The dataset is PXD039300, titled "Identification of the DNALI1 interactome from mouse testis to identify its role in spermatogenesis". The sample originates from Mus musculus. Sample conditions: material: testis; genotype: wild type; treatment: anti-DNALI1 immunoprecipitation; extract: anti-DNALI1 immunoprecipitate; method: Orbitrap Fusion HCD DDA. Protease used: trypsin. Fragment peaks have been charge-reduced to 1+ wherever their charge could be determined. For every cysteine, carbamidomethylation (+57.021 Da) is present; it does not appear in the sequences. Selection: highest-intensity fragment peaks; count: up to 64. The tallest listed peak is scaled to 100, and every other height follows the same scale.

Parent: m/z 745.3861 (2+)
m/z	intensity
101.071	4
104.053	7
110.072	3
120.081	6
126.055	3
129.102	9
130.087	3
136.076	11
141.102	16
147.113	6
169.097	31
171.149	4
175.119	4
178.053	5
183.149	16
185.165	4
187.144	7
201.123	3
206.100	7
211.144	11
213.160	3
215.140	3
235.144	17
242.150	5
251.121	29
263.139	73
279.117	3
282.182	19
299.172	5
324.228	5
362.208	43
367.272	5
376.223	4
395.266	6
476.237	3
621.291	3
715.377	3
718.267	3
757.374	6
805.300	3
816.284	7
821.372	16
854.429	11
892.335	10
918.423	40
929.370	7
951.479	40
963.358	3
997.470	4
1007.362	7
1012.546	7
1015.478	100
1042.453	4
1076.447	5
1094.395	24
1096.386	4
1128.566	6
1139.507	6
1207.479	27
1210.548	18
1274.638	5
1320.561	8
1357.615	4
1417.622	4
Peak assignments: y1 at 147.113; y7 at 821.372; y8 at 918.423; y9 at 1015.478; y10 at 1128.566; b2 at 263.139; b3 at 362.208; y1-H2O at 129.102; y1-NH3 at 130.087; y7-CH4SO at 757.374; y8-CH4SO at 854.429; y9-CH4SO at 951.479; y9-H2O at 997.470; a2 at 235.144; internal PA-CO at 141.102; internal PA at 169.097; internal LP-CO at 183.149; internal VL-CO at 185.165; internal LP at 211.144; internal VL at 213.160; internal YVL at 376.223; internal PPPAEE at 621.291; M immonium at 104.053; Y immonium at 136.076
Suggested sequence: VYVLPPPAEEM(+15.99)TK (confidence 0.95); VYVLPPP(+15.99)AEEMTK (confidence 0.05)
Localization is not certain.
Molecular formula: C68H108N14O21S
Intensity explained: 62%
Cleavages seen: 6 of 12
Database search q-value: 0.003
Termini: one end was not made by the enzyme
Order not fixed by the main ion series: V1-Y2, P7-T12